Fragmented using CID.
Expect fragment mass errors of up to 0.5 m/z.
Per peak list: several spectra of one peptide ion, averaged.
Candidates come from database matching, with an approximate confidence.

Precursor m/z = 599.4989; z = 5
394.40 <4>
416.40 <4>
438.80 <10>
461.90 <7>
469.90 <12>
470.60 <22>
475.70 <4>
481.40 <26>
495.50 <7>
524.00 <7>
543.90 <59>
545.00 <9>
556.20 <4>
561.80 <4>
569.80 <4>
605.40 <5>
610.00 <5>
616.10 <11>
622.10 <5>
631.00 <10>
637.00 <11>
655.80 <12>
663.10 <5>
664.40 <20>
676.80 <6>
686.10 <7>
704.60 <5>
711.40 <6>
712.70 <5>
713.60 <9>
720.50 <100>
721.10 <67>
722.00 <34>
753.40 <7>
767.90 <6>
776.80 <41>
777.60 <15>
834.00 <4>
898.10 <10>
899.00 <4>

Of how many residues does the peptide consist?
25 residues.

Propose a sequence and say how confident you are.
ERPHDQLIGYDDINQLFWHAEGIAR, 0.99

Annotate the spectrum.
b7²⁺ 438.80 | y12³⁺ 481.40 | y9²⁺ 543.90 | y6 616.10 | y11²⁺ 664.40 | b12²⁺ 720.50 | y12²⁺ 721.10 | y7 753.40 | b13²⁺ 776.80 | b14²⁺ 834.00 | b15²⁺ 898.10

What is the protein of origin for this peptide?
1,3-beta-glucan synthase component bgs4 (bgs4, O74475), residues 445 to 469.